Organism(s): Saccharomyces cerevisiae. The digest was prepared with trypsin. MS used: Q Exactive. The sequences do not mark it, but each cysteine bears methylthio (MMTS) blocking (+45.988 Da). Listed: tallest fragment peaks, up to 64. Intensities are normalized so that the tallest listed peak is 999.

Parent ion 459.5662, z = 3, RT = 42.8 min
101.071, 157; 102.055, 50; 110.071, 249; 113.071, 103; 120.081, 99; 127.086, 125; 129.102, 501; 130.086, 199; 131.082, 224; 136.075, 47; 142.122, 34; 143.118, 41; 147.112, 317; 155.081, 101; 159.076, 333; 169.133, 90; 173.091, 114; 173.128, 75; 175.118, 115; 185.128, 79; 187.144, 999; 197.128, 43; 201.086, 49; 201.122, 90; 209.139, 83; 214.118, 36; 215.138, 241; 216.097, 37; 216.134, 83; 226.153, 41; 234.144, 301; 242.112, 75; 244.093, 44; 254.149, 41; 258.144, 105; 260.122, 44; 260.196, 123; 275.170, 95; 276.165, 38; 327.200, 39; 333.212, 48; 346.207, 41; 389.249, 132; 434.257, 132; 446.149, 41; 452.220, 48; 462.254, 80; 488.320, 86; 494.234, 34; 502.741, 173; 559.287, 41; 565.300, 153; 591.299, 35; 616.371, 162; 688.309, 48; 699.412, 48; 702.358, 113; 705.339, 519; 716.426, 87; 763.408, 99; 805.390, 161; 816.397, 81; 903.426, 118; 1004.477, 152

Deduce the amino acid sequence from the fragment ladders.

Precursor record: m/z 459.5662 | charge 3+ | neutral mass 1375.677 Da.

y ladder, starting at 19.018 for water plus a proton, read from the C-terminus:
y1 147.112: +128.094 = K
y2 234.144: +87.032 = S
y3 333.212: +99.068 = V
y4 434.257: +101.045 = T
y5 565.300: +131.043 = M
y6 702.358: +137.058 = H
y7 816.397: +114.039 = N
y8 903.426: +87.029 = S
y9 1004.477: +101.051 = T
MH+ minus the last y ion: 372.21 = an unassigned stretch

Stepping through the b ions from the N-terminus, beginning from a proton (1.007):
b2 159.076: +158.069 = tentatively A + S, or G + T, order unknown
b3 260.122: +101.046 = T

Across the two ladders, b 260.122 to the complement of y 1004.477: 113.09 = L/I

These singly charged ions give only part of the sequence: [gap 158.069]TLTSNHMTVSK. L stands for leucine or isoleucine, which have the same mass.

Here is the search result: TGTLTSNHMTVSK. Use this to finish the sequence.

158.069 = TG (calculated 158.069)
Calculated mass 1375.677 Da; observed 1375.677 Da.

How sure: 99%
Assignments: 110.071 = imm(H) | 129.102 = y1-H2O+ | 130.086 = y1-NH3+ | 131.082 = a2+ | 147.112 = y1+ | 159.076 = b2+ | 216.134 = y2-H2O+ | 234.144 = y2+ | 242.112 = b3-H2O+ | 260.122 = b3+ | 333.212 = y3+ | 434.257 = y4+ | 452.220 = y8++ | 494.234 = y9-NH3++ | 502.741 = y9++ | 559.287 = y10++ | 565.300 = y5+ | 702.358 = y6+ | 816.397 = y7+ | 903.426 = y8+ | 1004.477 = y9+